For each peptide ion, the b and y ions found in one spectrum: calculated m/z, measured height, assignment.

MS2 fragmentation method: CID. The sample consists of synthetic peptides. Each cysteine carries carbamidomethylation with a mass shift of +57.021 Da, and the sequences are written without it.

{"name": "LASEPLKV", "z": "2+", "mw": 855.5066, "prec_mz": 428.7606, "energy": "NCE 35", "peak_list": [[185.128, 34, "b2"], [228.663, 1, "y4++"], [246.181, 9, "y2"], [272.160, 4, "b3"], [336.700, 4, "y6++"], [359.265, 1, "y3"], [370.221, 7, "b7++"], [401.203, 12, "b4"], [456.318, 30, "y4"], [585.361, 6, "y5"], [611.340, 12, "b6"], [672.393, 100, "y6"], [739.435, 13, "b7"], [743.430, 10, "y7"]]}

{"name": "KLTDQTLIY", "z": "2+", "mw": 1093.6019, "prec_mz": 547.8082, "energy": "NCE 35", "peak_list": [[182.081, 31, "y1"], [295.165, 19, "y2"], [343.234, 2, "b3"], [400.729, 12, "b7++"], [408.249, 1, "y3"], [457.271, 27, "b8++"], [458.261, 10, "b4"], [509.297, 2, "y4"], [586.320, 3, "b5"], [687.367, 3, "b6"], [752.383, 1, "y6"], [800.451, 51, "b7"], [913.535, 100, "b8"]]}

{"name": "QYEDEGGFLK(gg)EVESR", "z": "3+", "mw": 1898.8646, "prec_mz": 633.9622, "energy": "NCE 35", "peak_list": [[245.635, 8, "y4++"], [262.151, 34, "y2"], [292.129, 2, "b2"], [310.156, 1, "y5++"], [391.194, 46, "y3"], [421.172, 1, "b3"], [431.225, 64, "y6++"], [487.767, 47, "y7++"], [490.262, 52, "y4"], [536.199, 3, "b4"], [561.301, 13, "y8++"], [589.812, 66, "y9++"], [618.323, 59, "y10++"], [619.305, 100, "y5"], [665.241, 3, "b5"], [682.844, 33, "y11++"], [705.812, 5, "b11++"], [722.263, 5, "b6"], [740.357, 38, "y12++"], [755.346, 2, "b12++"], [779.284, 3, "b7"], [804.879, 29, "y13++"], [819.868, 3, "b13++"], [861.442, 23, "y6"], [863.384, 3, "b14++"], [886.410, 6, "y14++"], [926.353, 3, "b8"], [974.527, 8, "y7"], [1039.437, 6, "b9"]]}

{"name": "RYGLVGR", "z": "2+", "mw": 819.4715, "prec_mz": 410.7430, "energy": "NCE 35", "peak_list": [[175.119, 31, "y1"], [232.140, 8, "y2"], [320.172, 8, "b2"], [331.209, 12, "y3"], [332.692, 8, "y6++"], [377.193, 8, "b3"], [444.293, 8, "y4"], [490.277, 38, "b4"], [501.314, 58, "y5"], [589.346, 73, "b5"], [646.367, 54, "b6"], [664.378, 100, "y6"]]}